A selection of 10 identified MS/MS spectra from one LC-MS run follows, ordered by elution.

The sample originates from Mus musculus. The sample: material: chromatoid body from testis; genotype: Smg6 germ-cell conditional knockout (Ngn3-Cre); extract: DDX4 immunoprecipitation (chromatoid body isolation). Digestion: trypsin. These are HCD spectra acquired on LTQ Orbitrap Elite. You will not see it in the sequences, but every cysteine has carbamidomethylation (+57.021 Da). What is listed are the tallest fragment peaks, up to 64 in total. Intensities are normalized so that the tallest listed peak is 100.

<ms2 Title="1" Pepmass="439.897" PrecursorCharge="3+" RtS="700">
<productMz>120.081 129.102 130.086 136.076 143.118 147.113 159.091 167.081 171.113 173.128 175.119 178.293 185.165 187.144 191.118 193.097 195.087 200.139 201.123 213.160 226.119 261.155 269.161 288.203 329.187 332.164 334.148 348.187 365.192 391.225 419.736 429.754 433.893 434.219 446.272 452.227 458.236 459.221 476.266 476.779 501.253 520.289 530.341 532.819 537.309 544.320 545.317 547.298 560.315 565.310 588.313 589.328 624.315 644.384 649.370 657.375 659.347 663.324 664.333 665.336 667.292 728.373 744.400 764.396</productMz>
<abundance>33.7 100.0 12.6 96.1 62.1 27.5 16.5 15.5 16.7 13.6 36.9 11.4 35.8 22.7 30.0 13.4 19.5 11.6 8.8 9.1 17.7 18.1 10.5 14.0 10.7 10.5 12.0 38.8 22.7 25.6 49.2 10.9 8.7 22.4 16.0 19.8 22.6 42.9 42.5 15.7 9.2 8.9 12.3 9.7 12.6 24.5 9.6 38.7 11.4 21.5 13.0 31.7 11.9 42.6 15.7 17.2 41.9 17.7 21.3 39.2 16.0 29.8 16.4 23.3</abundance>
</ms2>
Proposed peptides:
  QMWKSPNGTIR, 90%
Fragment assignments: 175.119 y1, 434.219 precursor-17^3+, 657.375 y6, 159.091 imm. W, 744.400 y7, 446.272 y4, 288.203 y2, 560.315 y5, 329.187 y6^2+, 433.893 precursor-18^3+

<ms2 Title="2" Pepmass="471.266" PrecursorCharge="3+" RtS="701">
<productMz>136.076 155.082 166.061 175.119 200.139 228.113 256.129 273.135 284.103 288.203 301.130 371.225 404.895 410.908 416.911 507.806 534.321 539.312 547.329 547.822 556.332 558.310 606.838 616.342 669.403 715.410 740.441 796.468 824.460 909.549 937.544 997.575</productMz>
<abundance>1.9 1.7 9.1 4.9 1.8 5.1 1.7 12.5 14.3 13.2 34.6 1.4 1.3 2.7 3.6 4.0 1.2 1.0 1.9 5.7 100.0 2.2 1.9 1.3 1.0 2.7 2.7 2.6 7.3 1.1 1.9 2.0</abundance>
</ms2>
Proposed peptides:
  YHPGTVALREIR, 90%
Fragment assignments: 556.332 y10^2+, 301.130 b2, 288.203 y2, 273.135 a2, 547.822 y10-17^2+, 175.119 y1, 507.806 y9^2+, 416.911 y11^3+, 740.441 y6-17, 997.575 y9-17, 136.076 imm. Y, 547.329 y10-18^2+, 155.082 int. PG, 256.129 int. PGT, 371.225 y10^3+, 669.403 y5-17

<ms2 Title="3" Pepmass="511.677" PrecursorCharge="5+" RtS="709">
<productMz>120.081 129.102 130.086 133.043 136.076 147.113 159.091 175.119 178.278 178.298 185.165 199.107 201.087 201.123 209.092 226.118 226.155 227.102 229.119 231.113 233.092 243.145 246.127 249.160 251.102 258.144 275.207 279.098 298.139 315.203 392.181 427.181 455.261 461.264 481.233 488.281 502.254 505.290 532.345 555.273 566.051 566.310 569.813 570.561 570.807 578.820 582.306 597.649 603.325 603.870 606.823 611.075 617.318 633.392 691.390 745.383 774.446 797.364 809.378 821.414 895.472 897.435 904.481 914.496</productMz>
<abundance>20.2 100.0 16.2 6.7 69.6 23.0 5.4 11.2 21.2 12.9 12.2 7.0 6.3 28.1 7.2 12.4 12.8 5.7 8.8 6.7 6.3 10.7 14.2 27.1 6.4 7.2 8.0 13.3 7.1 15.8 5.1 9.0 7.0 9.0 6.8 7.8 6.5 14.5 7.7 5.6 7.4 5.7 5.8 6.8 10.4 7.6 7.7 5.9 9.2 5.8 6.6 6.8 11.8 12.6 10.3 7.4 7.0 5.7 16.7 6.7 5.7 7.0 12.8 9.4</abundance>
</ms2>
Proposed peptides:
  IYDLNKPEAEPKEISGHTSGIKK, 90%
Fragment assignments: 129.102 y1-18, 136.076 imm. Y, 249.160 a2, 147.113 y1, 130.086 y1-17, 505.290 y10-18^2+, 904.481 y17^2+, 633.392 y6, 691.390 y13^2+, 914.496 y9, 603.325 y17^3+, 461.264 y13^3+, 427.181 int. PEAE, 275.207 y2, 532.345 y5, 578.820 y11^2+, 258.144 int. ISG, 298.139 int. PEA, 569.813 y11-18^2+, 895.472 y17-18^2+, 392.181 b3

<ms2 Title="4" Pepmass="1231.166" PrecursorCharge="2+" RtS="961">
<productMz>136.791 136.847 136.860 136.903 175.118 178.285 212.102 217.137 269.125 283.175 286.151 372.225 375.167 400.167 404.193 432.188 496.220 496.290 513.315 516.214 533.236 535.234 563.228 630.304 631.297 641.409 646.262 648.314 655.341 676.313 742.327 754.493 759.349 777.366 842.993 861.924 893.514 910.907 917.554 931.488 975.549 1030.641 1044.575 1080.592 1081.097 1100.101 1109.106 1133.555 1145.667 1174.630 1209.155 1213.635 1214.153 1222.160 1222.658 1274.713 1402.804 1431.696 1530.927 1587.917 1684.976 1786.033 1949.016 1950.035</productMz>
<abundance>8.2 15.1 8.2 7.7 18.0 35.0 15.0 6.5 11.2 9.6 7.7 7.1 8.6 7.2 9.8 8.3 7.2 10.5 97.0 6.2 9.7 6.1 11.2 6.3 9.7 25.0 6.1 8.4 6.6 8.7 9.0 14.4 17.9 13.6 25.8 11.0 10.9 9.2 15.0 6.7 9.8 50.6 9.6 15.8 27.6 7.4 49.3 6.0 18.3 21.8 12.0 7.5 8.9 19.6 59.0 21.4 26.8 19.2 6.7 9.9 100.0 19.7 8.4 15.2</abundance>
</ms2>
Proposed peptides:
  IMGPNYTPGKKEDLYLKPIQR, 99%
Fragment assignments: 1684.976 y14, 513.315 y4, 1222.658 precursor-17^2+, 1030.641 y8, 1109.106 y19^2+, 1081.097 y18^2+ isotope, 1402.804 y11, 842.993 y14^2+, 641.409 y5, 1174.630 y20^2+, 1274.713 y10, 1786.033 y15, 1222.160 precursor-18^2+, 1431.696 b13, 1145.667 y9, 175.118 y1, 759.349 b7-18, 1080.592 y18^2+, 1950.035 b17 isotope, 917.554 y7, 212.102 int. PN, 754.493 y6, 777.366 b7, 269.125 int. GPN, 893.514 y15^2+, 496.290 y4-17, 1587.917 y13, 283.175 int. PGK, 676.313 b6, 375.167 int. PNY, 648.314 a6, 1949.016 b17, 432.188 int. GPNY, 286.151 y2-17, 1100.101 y19-18^2+, 496.220 b5-17, 400.167 int. MGPN, 655.341 int. PGKKED, 217.137 a2

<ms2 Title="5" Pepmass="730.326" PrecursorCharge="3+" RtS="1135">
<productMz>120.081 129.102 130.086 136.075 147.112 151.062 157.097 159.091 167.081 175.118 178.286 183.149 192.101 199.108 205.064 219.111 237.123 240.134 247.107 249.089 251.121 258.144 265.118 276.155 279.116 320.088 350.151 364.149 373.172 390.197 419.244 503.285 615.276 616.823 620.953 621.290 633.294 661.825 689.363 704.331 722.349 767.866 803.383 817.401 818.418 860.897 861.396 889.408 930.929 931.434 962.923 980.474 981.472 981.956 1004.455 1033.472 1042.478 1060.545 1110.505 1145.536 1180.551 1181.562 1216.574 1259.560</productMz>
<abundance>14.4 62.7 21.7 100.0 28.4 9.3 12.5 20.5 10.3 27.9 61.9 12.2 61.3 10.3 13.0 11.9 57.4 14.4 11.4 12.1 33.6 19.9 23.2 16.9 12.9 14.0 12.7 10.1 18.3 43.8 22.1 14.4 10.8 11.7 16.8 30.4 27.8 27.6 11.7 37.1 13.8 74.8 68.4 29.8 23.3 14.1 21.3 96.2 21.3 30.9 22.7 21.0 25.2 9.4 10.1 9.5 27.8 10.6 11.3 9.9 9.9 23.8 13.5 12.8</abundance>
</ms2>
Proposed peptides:
  YTM[Oxidation]GDAPDFDRSQWLNEK, 99%
Fragment assignments: 136.075 imm. Y, 889.408 y15^2+, 767.866 y12^2+, 803.383 y13^2+, 129.102 y1-18, 237.123 a2, 390.197 y3, 931.434 y16-64^2+ isotope, 147.112 y1, 661.825 y10^2+, 265.118 b2, 962.923 y16^2+, 130.086 y1-17, 861.396 y14^2+ isotope, 930.929 y16-64^2+, 159.091 imm. W, 258.144 y2-18, 373.172 y3-17, 276.155 y2, 503.285 y4, 120.081 imm. F, 860.897 y14^2+, 320.088 int. M[Oxidation]GD, 205.064 int. M[Oxidation]G, 249.089 int. TM[Oxidation], 689.363 y5, 247.107 b2-18, 1060.545 y8
Probably co-isolated: MFAEYLASENQR, 2+, precursor 729.84. Ions: 175.118 y1, 279.116 b2, 350.151 b3, 633.294 y5, 704.331 y6, 980.474 y8, 1180.551 y10

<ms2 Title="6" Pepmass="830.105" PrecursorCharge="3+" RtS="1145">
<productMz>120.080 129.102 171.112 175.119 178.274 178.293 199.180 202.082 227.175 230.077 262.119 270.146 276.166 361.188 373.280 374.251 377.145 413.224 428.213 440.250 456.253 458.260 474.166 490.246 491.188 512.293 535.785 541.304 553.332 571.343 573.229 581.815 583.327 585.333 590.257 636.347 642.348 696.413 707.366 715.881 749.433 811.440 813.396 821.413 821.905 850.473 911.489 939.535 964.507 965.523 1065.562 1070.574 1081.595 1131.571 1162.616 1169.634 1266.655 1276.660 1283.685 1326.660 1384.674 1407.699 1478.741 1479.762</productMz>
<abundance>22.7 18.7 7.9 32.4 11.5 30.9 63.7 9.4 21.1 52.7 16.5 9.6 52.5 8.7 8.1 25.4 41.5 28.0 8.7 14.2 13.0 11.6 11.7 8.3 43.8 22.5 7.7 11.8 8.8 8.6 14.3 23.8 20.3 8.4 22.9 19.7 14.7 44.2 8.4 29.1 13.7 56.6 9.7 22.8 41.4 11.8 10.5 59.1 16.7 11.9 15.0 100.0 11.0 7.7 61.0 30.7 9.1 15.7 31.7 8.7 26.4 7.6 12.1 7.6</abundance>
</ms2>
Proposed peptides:
  LIGDAAKNQVAMNPTNTIFDAKR, 99%
Fragment assignments: 199.180 a2, 1162.616 y10, 175.119 y1, 374.251 y3, 581.815 y10^2+, 120.080 imm. F, 227.175 b2, 636.347 y5, 964.507 y8, 1276.660 y11, 1065.562 y9, 749.433 y6, 456.253 b9^2+, 1478.741 y13, 541.304 b6, 850.473 y7, 1081.595 b11, 911.489 b9, 1326.660 b13, 1131.571 y21^2+, 1407.699 y12

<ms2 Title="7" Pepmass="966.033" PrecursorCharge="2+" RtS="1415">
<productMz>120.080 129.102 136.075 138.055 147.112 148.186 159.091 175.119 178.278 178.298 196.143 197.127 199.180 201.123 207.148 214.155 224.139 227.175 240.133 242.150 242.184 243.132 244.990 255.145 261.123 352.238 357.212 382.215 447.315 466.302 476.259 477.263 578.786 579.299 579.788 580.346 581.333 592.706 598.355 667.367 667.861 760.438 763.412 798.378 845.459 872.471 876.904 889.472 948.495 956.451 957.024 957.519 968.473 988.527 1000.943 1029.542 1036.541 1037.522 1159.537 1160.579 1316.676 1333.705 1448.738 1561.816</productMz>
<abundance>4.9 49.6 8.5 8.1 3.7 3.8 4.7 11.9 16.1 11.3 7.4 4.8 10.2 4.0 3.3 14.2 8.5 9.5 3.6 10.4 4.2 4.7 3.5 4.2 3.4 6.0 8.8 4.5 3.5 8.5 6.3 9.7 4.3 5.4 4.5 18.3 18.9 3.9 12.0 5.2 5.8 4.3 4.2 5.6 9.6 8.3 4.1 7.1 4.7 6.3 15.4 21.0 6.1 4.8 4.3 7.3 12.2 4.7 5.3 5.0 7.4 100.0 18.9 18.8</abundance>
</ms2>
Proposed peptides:
  QLKLDPSIFESLQKER, 99%
Fragment assignments: 1333.705 y11, 957.519 precursor-17^2+, 581.333 b5-17, 1448.738 y12, 1561.816 y13, 580.346 b5-18, 957.024 precursor-18^2+, 214.155 a2, 1036.541 y8, 598.355 b5, 175.119 y1, 242.150 b2, 845.459 y14^2+, 357.212 int. KLD, 224.139 b2-18, 466.302 b4-17, 1316.676 y11-17, 889.472 y7, 352.238 b3-18, 667.367 y11^2+, 120.080 imm. F, 760.438 y6, 242.184 int. LK, 201.123 int. SI

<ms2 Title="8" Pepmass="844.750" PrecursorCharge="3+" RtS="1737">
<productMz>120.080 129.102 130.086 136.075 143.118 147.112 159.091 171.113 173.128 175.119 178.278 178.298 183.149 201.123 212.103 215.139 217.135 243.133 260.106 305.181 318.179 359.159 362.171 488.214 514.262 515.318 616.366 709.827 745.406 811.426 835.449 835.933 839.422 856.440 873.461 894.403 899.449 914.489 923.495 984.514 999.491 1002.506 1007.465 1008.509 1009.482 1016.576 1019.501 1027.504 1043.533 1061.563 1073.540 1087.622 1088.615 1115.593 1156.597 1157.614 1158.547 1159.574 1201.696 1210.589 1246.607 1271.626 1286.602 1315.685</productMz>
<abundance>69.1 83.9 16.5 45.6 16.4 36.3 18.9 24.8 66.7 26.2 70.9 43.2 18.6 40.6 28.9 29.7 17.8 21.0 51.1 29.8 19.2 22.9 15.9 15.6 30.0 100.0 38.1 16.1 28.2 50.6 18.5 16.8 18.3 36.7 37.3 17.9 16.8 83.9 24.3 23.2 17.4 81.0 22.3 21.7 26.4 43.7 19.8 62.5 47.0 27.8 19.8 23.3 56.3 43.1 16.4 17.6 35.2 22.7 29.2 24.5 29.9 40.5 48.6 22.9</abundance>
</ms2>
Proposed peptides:
  SSISHSVLSEMQMIEQETPLSAK, 99%
Fragment assignments: 515.318 y5, 129.102 y1-18, 1002.506 y9, 1027.504 b10, 811.426 b8, 1286.602 b12, 1115.593 y10, 201.123 y2-17, 616.366 y6, 873.461 y8, 856.440 y8-17, 147.112 y1, 1158.547 b11, 514.262 b10^2+, 305.181 y3, 745.406 y7, 130.086 y1-17

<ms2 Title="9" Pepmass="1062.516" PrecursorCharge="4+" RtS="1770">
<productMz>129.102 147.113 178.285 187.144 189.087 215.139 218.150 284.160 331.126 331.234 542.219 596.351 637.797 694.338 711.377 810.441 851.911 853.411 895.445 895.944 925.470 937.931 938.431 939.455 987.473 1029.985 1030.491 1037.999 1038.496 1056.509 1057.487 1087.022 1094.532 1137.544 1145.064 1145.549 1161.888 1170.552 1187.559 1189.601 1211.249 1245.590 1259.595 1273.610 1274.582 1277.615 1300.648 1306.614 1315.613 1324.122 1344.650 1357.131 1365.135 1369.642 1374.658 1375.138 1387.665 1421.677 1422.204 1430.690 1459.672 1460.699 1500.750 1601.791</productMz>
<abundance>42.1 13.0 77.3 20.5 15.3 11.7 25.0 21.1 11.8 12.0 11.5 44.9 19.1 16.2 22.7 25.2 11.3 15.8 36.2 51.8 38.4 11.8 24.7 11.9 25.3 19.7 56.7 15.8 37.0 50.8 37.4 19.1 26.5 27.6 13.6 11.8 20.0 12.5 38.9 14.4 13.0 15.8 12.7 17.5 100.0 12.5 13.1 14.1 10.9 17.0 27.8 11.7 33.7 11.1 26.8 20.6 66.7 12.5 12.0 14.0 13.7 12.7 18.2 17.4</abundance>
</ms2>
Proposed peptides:
  TSLGPNGLDKMMVDKDGDVTITNDGATILSMMDVDHQIAK, 99%
Fragment assignments: 1274.582 y11, 1387.665 y12, 1030.491 y19^2+, 1056.509 y9, 596.351 y5, 129.102 y1-18, 1187.559 y10, 925.470 y8, 1038.496 y9-18, 1365.135 b27-18^2+, 1344.650 b13, 1137.544 y21^2+, 1094.532 b21^2+, 987.473 b19^2+, 810.441 y7, 218.150 y2, 938.431 b18^2+ isotope, 711.377 y6, 284.160 b3-18, 187.144 int. TI-28, 637.797 y11^2+, 1087.022 y20^2+, 1500.750 y13, 1601.791 y14, 694.338 y12^2+, 1037.999 b20^2+, 1245.590 b12, 189.087 b2, 1430.690 b28^2+, 1459.672 b14, 1145.064 b22^2+, 147.113 y1, 1259.595 b24^2+, 1421.677 b28-18^2+, 331.234 y3, 331.126 int. TND, 937.931 b18^2+, 215.139 int. TI, 851.911 b16^2+, 1369.642 y12-18

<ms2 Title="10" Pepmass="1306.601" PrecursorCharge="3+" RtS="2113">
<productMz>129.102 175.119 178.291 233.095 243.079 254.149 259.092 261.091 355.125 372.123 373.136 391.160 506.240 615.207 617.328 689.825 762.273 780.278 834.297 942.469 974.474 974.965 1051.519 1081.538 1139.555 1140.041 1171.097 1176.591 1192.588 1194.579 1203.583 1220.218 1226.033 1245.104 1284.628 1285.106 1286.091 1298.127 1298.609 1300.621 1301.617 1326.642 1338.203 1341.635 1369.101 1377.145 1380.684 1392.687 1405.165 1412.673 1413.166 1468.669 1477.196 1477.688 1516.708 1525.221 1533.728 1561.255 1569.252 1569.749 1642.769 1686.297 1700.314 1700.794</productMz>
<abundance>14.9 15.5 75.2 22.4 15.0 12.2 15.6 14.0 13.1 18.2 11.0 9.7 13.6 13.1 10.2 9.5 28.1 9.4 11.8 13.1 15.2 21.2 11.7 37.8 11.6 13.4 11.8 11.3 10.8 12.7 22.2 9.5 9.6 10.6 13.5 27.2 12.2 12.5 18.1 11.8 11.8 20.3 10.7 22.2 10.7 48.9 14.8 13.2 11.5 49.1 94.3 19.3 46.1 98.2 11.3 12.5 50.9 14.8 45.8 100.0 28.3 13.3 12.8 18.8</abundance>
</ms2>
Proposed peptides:
  EMEENFALEAANYQDTIGRLQDEIQNMKEEMAR isolated at M+1, 90%
Fragment assignments: 1569.749 y27^2+ isotope, 1477.688 y25^2+ isotope, 1413.166 y24^2+ isotope, 1533.728 y26^2+, 1412.673 y24^2+, 1377.145 y23^2+, 1477.196 y25^2+, 1569.252 y27^2+, 1081.538 y18^2+, 1642.769 y28^2+, 762.273 b6-18, 233.095 a2, 1341.635 y22^2+, 1468.669 y25-17^2+, 372.123 b3-18, 259.092 int. EE, 175.119 y1, 974.474 y16^2+, 243.079 b2-18, 261.091 b2, 506.240 y4, 1284.628 y21^2+, 355.125 int. EEN-18, 615.207 b5-18, 1194.579 y20-17^2+, 1525.221 y26-17^2+, 834.297 b7-17, 373.136 int. EEN, 391.160 int. ENF, 689.825 y11^2+, 780.278 b6